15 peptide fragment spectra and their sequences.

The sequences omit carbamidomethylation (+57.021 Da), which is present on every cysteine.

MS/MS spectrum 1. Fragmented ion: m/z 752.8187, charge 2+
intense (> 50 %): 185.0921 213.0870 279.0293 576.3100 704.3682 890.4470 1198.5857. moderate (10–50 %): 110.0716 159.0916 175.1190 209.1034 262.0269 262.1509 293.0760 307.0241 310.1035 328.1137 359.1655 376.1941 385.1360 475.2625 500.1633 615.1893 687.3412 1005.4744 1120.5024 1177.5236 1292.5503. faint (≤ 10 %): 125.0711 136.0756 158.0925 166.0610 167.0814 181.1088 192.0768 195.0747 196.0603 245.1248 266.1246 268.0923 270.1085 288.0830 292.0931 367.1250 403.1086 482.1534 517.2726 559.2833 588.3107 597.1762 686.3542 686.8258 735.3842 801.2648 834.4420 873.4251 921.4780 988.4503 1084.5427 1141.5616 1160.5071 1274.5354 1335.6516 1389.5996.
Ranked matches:
1. DPDGDDWQTVNSR: confident
Modifications: none
Precursor error: +0.2 ppm
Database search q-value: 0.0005
Peak labels: 158.0925 y_1-NH3 | 159.0916 W immonium | 175.1190 y_1 | 185.0921 a_2 | 195.0747 b_2-H2O | 213.0870 b_2 | 245.1248 y_2-NH3 | 262.1509 y_2 | 270.1085 int PDG | 288.0830 int DGD | 310.1035 b_3-H2O | 328.1137 b_3 | 359.1655 y_3-NH3 | 367.1250 b_4-H2O | 376.1941 y_3 | 385.1360 b_4 | 403.1086 int DGDD | 475.2625 y_4 | 482.1534 b_5-H2O | 500.1633 b_5 | 559.2833 y_5-NH3 | 576.3100 y_5 | 597.1762 b_6-H2O | 615.1893 b_6 | 686.3542 y_6-H2O | 687.3412 y_6-NH3 | 704.3682 y_6 | 801.2648 b_7 | 873.4251 y_7-NH3 | 890.4470 y_7 | 988.4503 y_8-NH3 | 1005.4744 y_8 | 1120.5024 y_9 | 1160.5071 y_10-NH3 | 1177.5236 y_10 | 1274.5354 y_11-H2O | 1292.5503 y_11 | 1389.5996 y_12

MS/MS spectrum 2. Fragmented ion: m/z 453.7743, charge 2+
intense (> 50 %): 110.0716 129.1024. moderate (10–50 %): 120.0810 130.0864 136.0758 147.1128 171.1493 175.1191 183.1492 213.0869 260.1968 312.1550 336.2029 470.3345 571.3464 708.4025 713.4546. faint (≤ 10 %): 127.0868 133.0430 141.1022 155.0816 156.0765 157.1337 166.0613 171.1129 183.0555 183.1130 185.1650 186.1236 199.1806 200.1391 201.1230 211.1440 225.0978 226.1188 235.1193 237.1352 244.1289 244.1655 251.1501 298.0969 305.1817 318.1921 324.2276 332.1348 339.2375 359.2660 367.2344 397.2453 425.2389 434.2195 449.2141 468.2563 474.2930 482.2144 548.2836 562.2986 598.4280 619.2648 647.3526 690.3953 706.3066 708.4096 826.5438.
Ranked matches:
1. VVHPDVIK: confident
Modifications: none
Precursor error: +0.7 ppm
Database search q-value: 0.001
Peak labels: 110.0716 H immonium | 129.1024 y_1-H2O | 130.0864 y_1-NH3 | 147.1128 y_1 | 171.1493 a_2 | 213.0869 int PD | 235.1193 int HP | 237.1352 int VH | 260.1968 y_2 | 312.1550 int PDV | 318.1921 b_3-H2O | 336.2029 b_3 | 359.2660 y_3 | 425.2389 int PDVI | 449.2141 int VHPD | 474.2930 y_4 | 548.2836 b_5 | 571.3464 y_5 | 647.3526 b_6 | 690.3953 y_6-H2O | 708.4025 y_6

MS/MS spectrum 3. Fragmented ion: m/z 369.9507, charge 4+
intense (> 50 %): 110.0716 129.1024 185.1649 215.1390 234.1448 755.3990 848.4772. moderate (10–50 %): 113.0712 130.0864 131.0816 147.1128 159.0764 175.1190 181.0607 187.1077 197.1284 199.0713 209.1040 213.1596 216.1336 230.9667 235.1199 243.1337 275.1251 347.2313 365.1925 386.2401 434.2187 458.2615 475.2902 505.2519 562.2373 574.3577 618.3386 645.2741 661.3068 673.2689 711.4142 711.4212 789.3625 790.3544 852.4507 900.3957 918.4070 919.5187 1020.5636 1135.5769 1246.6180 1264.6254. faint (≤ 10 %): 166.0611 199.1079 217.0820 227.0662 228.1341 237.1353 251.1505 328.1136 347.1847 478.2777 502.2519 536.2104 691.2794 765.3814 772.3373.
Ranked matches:
1. VLEDTAHHVQISK: confident
Modifications: none
Precursor error: +0.3 ppm
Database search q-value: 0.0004
Peak labels: 110.0716 H immonium | 129.1024 y_1-H2O | 130.0864 y_1-NH3 | 147.1128 y_1 | 185.1649 a_2 | 199.0713 int DT-H2O | 209.1040 int AH | 213.1596 b_2 | 215.1390 int LE-CO | 216.1336 y_2-H2O | 217.0820 int DT | 228.1341 int VQ | 234.1448 y_2 | 237.1353 int HV | 243.1337 int LE | 275.1251 int HH | 347.2313 y_3 | 365.1925 int HVQ | 458.2615 y_4-NH3 | 475.2902 y_4 | 478.2777 int HVQI | 502.2519 int HHVQ | 574.3577 y_5 | 711.4142 y_6 | 848.4772 y_7 | 919.5187 y_8 | 1020.5636 y_9 | 1135.5769 y_10 | 1246.6180 y_11-H2O | 1264.6254 y_11

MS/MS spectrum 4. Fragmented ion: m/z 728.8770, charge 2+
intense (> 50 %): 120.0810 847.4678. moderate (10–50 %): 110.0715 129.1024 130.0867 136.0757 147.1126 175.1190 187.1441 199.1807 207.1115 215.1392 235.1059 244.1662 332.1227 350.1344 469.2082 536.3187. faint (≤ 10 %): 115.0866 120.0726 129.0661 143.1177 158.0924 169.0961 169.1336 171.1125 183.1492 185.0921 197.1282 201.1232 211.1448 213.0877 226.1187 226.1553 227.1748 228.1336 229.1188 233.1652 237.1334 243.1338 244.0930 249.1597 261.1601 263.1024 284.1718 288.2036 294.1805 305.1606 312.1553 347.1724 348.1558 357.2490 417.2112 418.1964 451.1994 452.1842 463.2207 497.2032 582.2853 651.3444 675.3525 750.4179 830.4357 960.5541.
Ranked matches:
1. FSDFIPVDLTFR: confident
Modifications: none
Precursor error: -0.3 ppm
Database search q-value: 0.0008
Peak labels: 120.0810 F immonium | 158.0924 y_1-NH3 | 169.1336 int PV-CO | 175.1190 y_1 | 183.1492 int IP-CO | 187.1441 int LT-CO | 197.1282 int PV | 201.1232 int DL-CO | 207.1115 a_2 | 211.1448 int IP | 215.1392 int LT | 229.1188 int DL | 233.1652 int FI-CO | 235.1059 b_2 | 261.1601 int FI | 263.1024 int DF | 305.1606 y_2-NH3 | 312.1553 int PVD | 332.1227 b_3-H2O | 350.1344 b_3 | 463.2207 int SDFI | 469.2082 a_4 | 497.2032 b_4 | 536.3187 y_4 | 651.3444 y_5 | 750.4179 y_6 | 830.4357 y_7-NH3 | 847.4678 y_7 | 960.5541 y_8

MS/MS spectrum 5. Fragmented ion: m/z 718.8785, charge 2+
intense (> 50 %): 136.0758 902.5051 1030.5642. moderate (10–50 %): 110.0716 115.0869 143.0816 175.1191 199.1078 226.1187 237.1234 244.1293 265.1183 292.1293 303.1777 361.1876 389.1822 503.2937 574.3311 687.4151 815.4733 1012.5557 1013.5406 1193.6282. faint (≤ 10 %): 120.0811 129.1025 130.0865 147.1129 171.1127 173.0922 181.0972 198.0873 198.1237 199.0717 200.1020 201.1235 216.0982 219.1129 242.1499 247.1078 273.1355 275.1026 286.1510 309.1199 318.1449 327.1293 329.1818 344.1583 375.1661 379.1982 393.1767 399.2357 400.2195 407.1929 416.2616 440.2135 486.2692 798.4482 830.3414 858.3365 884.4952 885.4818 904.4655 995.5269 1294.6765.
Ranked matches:
1. AATYQSQLASLQR: confident
Modifications: none
Precursor error: +0.4 ppm
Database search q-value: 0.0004
Peak labels: 115.0869 a_2 | 136.0758 Y immonium | 143.0816 b_2 | 173.0922 int AT | 175.1191 y_1 | 198.0873 int QS-H2O | 201.1235 int SL | 216.0982 int QS | 226.1187 b_3-H2O | 237.1234 int TY-CO | 242.1499 int QL | 244.1293 b_3 | 247.1078 int TY-H2O | 265.1183 int TY | 286.1510 y_2-NH3 | 292.1293 int YQ | 303.1777 y_2 | 329.1818 int SQL | 344.1583 int QSQ | 375.1661 int TYQ-H2O | 379.1982 a_4 | 389.1822 b_4-H2O | 393.1767 int TYQ | 399.2357 y_3-NH3 | 400.2195 int SQLA | 407.1929 b_4 | 416.2616 y_3 | 486.2692 y_4-NH3 | 503.2937 y_4 | 574.3311 y_5 | 687.4151 y_6 | 798.4482 y_7-NH3 | 815.4733 y_7 | 884.4952 y_8-H2O | 885.4818 y_8-NH3 | 902.5051 y_8 | 1012.5557 y_9-H2O | 1013.5406 y_9-NH3 | 1030.5642 y_9 | 1193.6282 y_10 | 1294.6765 y_11

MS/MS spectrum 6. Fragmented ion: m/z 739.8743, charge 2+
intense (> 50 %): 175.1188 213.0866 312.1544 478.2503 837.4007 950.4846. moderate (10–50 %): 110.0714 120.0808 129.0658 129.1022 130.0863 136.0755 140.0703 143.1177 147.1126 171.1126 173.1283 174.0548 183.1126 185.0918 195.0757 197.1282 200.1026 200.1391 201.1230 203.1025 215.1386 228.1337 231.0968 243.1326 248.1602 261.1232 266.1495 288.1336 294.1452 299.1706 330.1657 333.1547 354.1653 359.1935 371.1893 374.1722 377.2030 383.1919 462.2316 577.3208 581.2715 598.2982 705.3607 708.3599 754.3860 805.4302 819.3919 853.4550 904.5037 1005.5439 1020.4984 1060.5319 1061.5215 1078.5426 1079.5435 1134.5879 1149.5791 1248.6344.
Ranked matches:
1. ETVAQIEMVTETK: confident
Modifications: none
Precursor error: +0.4 ppm
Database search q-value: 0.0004
Peak labels: 129.1022 y_1-H2O | 130.0863 y_1-NH3 | 143.1177 int VA-CO | 147.1126 y_1 | 171.1126 int VA | 173.1283 int TV-CO | 183.1126 int TV-H2O | 200.1026 int AQ | 201.1230 int TV | 203.1025 a_2 | 213.0866 b_2-H2O | 215.1386 int IE-CO | 231.0968 b_2 | 243.1326 int IE | 248.1602 y_2 | 299.1706 int VAQ | 312.1544 b_3-H2O | 330.1657 b_3 | 359.1935 y_3-H2O | 371.1893 int QIE | 374.1722 int IEM | 377.2030 y_3 | 383.1919 b_4-H2O | 478.2503 y_4 | 577.3208 y_5 | 708.3599 y_6 | 819.3919 y_7-H2O | 837.4007 y_7 | 950.4846 y_8 | 1060.5319 y_9-H2O | 1061.5215 y_9-NH3 | 1078.5426 y_9 | 1149.5791 y_10

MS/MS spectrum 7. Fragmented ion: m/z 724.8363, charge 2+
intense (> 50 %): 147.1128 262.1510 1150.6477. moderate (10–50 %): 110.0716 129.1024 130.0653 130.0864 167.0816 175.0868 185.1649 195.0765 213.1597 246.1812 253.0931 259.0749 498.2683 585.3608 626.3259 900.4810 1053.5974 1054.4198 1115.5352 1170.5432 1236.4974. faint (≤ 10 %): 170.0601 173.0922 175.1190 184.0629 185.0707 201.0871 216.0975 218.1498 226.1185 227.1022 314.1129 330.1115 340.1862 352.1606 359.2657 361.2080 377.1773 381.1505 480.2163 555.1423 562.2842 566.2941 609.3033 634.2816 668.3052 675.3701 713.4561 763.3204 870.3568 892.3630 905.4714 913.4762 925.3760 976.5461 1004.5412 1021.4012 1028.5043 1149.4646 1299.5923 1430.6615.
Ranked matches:
1. QM(ox)ADSPQLSEQAK: probable
Modifications: oxidation on M2
Precursor error: -2.2 ppm
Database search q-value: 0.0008
Peak labels: 129.1024 y_1-H2O | 130.0864 y_1-NH3 | 147.1128 y_1 | 218.1498 y_2 | 259.0749 b_2-NH3 | 330.1115 b_3-NH3 | 562.2842 y_5 | 675.3701 y_6 | 900.4810 y_8

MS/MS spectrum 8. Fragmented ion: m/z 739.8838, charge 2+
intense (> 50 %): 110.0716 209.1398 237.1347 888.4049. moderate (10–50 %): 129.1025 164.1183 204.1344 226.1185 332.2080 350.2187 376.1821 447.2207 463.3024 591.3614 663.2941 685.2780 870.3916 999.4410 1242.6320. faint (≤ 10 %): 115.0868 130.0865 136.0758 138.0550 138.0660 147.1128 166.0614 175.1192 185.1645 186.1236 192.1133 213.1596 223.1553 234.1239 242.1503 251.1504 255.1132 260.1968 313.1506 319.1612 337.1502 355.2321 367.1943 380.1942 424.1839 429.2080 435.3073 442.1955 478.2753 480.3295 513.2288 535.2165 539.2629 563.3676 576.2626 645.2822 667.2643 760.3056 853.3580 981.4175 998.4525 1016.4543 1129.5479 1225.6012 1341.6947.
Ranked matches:
1. HVLLQPQSEAGDGK: confident
Modifications: none
Precursor error: +0.4 ppm
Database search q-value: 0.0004
Peak labels: 110.0716 H immonium | 129.1025 y_1-H2O | 130.0865 y_1-NH3 | 147.1128 y_1 | 185.1645 int VL-CO | 186.1236 y_2-H2O | 204.1344 y_2 | 209.1398 a_2 | 213.1596 int VL | 226.1185 int QP | 237.1347 b_2 | 242.1503 int LQ | 313.1506 int PQS | 319.1612 y_3 | 332.2080 b_3-H2O | 350.2187 b_3 | 355.2321 int LLQ | 376.1821 y_4 | 429.2080 y_5-H2O | 435.3073 a_4 | 442.1955 int PQSE | 447.2207 y_5 | 463.3024 b_4 | 513.2288 int PQSEA | 563.3676 a_5 | 576.2626 y_6 | 591.3614 b_5 | 645.2822 y_7-H2O | 663.2941 y_7 | 870.3916 y_9-H2O | 888.4049 y_9 | 998.4525 y_10-H2O | 999.4410 y_10-NH3 | 1129.5479 y_11 | 1225.6012 y_12-NH3 | 1242.6320 y_12 | 1341.6947 y_13

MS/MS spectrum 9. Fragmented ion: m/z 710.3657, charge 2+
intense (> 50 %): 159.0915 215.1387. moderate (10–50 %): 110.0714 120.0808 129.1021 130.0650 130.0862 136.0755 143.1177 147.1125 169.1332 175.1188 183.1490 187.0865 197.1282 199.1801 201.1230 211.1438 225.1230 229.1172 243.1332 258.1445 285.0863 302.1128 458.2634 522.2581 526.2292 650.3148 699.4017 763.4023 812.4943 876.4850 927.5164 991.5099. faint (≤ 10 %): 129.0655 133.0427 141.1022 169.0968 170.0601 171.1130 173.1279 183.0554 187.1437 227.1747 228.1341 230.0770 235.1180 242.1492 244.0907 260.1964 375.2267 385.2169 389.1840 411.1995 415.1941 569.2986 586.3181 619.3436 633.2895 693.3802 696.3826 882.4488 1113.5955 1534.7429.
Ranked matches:
1. ELWDILQM(ox)VEK: confident
Modifications: oxidation on M8
Precursor error: +3.7 ppm
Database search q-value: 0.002
Peak labels: 129.1021 y_1-H2O | 130.0862 y_1-NH3 | 147.1125 y_1 | 159.0915 W immonium | 215.1387 a_2 | 225.1230 b_2-H2O | 243.1332 b_2 | 258.1445 y_2-H2O | 375.2267 y_3 | 389.1840 int LQM(ox) | 411.1995 b_3-H2O | 415.1941 int LWD | 458.2634 y_4-CH4SO | 522.2581 y_4 | 526.2292 b_4-H2O | 586.3181 y_5-CH4SO | 633.2895 y_5-NH3 | 650.3148 y_5 | 699.4017 y_6-CH4SO | 763.4023 y_6 | 876.4850 y_7 | 927.5164 y_8-CH4SO | 991.5099 y_8 | 1113.5955 y_9-CH4SO

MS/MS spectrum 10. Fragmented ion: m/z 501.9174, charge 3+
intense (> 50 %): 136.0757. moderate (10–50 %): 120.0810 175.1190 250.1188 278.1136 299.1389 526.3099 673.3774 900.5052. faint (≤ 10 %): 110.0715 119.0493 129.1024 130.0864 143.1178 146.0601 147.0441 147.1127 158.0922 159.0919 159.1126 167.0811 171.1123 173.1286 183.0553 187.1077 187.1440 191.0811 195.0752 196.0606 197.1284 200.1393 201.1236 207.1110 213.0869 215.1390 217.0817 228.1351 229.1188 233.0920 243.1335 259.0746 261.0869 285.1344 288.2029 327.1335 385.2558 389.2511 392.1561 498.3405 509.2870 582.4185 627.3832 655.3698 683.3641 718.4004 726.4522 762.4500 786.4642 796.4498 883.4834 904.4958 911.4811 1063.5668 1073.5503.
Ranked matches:
1. YYNYNLFHTIR: confident
Modifications: none
Precursor error: -0.2 ppm
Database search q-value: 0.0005
Peak labels: 110.0715 H immonium | 120.0810 F immonium | 136.0757 Y immonium | 158.0922 y_1-NH3 | 175.1190 y_1 | 187.1440 int TI-CO | 197.1284 int TI-H2O | 200.1393 int NL-CO | 215.1390 int TI | 228.1351 int NL | 250.1188 int YN-CO | 278.1136 int YN | 285.1344 int FH | 288.2029 y_2 | 299.1389 a_2 | 327.1335 b_2 | 389.2511 y_3 | 392.1561 int NYN | 509.2870 y_4-NH3 | 526.3099 y_4 | 655.3698 y_5-H2O | 673.3774 y_5 | 786.4642 y_6 | 883.4834 y_7-NH3 | 900.5052 y_7 | 1063.5668 y_8

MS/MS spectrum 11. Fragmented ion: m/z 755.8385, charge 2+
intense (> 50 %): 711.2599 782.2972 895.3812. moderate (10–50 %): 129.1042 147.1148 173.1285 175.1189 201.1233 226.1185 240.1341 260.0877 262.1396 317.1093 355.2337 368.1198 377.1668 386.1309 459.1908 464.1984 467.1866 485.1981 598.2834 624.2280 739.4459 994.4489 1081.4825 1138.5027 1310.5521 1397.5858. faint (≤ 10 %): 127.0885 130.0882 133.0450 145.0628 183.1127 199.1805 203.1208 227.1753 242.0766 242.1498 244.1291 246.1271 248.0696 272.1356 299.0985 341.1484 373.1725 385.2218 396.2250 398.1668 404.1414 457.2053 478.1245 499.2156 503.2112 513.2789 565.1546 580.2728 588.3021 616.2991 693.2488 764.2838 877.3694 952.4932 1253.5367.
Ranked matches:
1. ISGDGSVIASCSDDK: confident
Modifications: only the fixed ones
Precursor error: +0.5 ppm
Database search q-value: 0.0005
Peak labels: 130.0882 y_1-NH3 | 147.1148 y_1 | 173.1285 a_2 | 183.1127 b_2-H2O | 201.1233 b_2 | 240.1341 b_3-H2O | 242.0766 int SGD-H2O | 244.1291 y_2-H2O | 248.0696 int SC | 260.0877 int SGD | 262.1396 y_2 | 317.1093 int SGDG | 373.1725 b_4 | 377.1668 y_3 | 464.1984 y_4 | 478.1245 int CSDD | 499.2156 b_6-H2O | 588.3021 a_7 | 598.2834 b_7-H2O | 616.2991 b_7 | 624.2280 y_5 | 693.2488 y_6-H2O | 711.2599 y_6 | 764.2838 y_7-H2O | 782.2972 y_7 | 877.3694 y_8-H2O | 895.3812 y_8 | 994.4489 y_9 | 1081.4825 y_10 | 1138.5027 y_11 | 1253.5367 y_12 | 1310.5521 y_13 | 1397.5858 y_14

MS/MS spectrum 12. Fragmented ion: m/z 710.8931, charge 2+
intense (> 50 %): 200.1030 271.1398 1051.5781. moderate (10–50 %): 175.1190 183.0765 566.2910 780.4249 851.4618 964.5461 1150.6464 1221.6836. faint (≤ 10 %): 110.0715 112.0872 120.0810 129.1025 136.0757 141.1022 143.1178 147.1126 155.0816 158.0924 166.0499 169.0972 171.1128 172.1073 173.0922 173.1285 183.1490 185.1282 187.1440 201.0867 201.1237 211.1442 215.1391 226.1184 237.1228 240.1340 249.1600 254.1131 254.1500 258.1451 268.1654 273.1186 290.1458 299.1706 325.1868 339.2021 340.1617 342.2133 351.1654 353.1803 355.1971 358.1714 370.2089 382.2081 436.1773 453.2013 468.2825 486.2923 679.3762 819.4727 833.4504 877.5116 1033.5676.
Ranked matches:
1. AQAVSLATLIYDR: confident
Modifications: none
Precursor error: -0.4 ppm
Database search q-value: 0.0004
Peak labels: 112.0872 R-NH3 immonium | 136.0757 Y immonium | 143.1178 int AV-CO | 155.0816 int AT-H2O | 158.0924 y_1-NH3 | 171.1128 int AV | 172.1073 a_2 | 173.0922 int AT | 173.1285 int SL-CO | 175.1190 y_1 | 183.0765 b_2-NH3 | 185.1282 int LA | 187.1440 int TL-CO | 200.1030 b_2 | 201.1237 int SL | 215.1391 int TL | 240.1340 int AVS-H2O | 254.1131 b_3-NH3 | 258.1451 int AVS | 271.1398 b_3 | 273.1186 y_2-NH3 | 290.1458 y_2 | 299.1706 int QAV | 342.2133 a_4 | 353.1803 b_4-NH3 | 370.2089 b_4 | 566.2910 y_4 | 679.3762 y_5 | 780.4249 y_6 | 833.4504 y_7-H2O | 851.4618 y_7 | 964.5461 y_8 | 1033.5676 y_9-H2O | 1051.5781 y_9 | 1150.6464 y_10 | 1221.6836 y_11

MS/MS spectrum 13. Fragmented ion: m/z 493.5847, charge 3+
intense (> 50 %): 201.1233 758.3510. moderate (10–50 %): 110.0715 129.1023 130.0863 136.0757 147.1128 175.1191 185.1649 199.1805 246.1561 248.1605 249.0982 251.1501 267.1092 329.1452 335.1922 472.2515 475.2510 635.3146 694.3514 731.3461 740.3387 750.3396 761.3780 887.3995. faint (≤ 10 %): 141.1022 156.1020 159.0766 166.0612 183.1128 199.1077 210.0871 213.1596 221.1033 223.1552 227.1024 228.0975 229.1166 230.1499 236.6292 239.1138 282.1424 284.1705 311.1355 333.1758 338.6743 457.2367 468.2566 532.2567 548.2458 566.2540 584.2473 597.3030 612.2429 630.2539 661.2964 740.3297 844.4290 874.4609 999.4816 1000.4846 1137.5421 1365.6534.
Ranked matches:
1. LVEHLHDYPEAR: confident
Modifications: none
Precursor error: +0.6 ppm
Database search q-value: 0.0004
Peak labels: 110.0715 H immonium | 136.0757 Y immonium | 175.1191 y_1 | 185.1649 a_2 | 213.1596 b_2 | 236.6292 y_4++ | 246.1561 y_2 | 472.2515 y_4 | 635.3146 y_5 | 750.3396 y_6 | 844.4290 b_7 | 887.3995 y_7 | 1000.4846 y_8 | 1137.5421 y_9 | 1365.6534 y_11

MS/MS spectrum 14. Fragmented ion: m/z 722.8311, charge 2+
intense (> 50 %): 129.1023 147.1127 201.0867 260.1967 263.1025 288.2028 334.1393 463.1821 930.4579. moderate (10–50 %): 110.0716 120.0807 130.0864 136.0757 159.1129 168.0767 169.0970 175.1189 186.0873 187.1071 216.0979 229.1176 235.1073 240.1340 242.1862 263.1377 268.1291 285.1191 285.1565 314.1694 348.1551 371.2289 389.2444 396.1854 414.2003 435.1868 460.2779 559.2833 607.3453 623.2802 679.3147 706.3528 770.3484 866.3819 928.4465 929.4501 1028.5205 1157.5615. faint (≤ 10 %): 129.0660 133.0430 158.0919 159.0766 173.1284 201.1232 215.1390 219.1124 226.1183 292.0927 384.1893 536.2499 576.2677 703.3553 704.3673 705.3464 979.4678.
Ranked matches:
1. VSAGSICFSM(ox)NQK: probable
Modifications: oxidation on M10
Precursor error: -0.7 ppm
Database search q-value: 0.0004
Peak labels: 120.0807 F immonium | 129.1023 y_1-H2O | 130.0864 y_1-NH3 | 133.0430 C(cam) immonium | 147.1127 y_1 | 159.1129 a_2 | 169.0970 b_2-H2O | 187.1071 b_2 | 240.1340 b_3-H2O | 384.1893 b_5-H2O | 536.2499 y_4 | 559.2833 y_5-CH4SO | 623.2802 y_5 | 706.3528 y_6-CH4SO | 770.3484 y_6 | 866.3819 y_7-CH4SO | 979.4678 y_8-CH4SO

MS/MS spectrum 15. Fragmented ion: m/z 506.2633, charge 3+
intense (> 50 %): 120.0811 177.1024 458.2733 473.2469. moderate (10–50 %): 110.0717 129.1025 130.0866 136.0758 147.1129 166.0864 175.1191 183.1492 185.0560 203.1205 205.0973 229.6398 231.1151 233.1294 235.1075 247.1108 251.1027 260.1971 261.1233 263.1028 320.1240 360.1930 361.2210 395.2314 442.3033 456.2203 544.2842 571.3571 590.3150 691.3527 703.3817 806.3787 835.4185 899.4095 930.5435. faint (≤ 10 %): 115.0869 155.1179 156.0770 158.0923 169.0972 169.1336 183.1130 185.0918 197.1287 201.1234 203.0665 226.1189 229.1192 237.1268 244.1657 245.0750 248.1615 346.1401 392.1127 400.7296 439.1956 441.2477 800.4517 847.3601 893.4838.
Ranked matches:
1. DDNNKPYVLPSVR: confident
Modifications: none
Precursor error: -0.1 ppm
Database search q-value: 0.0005
Peak labels: 136.0758 Y immonium | 158.0923 y_1-NH3 | 175.1191 y_1 | 203.0665 a_2 | 229.6398 y_4++ | 361.2210 y_3 | 441.2477 y_4-NH3 | 458.2733 y_4 | 571.3571 y_5 | 847.3601 b_7 | 930.5435 y_8

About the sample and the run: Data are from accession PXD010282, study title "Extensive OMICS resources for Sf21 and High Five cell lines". Species listed for the study: Spodoptera frugiperda and Trichoplusia ni. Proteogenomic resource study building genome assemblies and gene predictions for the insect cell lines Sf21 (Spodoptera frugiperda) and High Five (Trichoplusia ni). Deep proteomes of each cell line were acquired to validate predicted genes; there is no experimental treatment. The sample was digested using trypsin. The peak lists were processed by MaxQuant, which moves fragments of known charge to their 1+ m/z.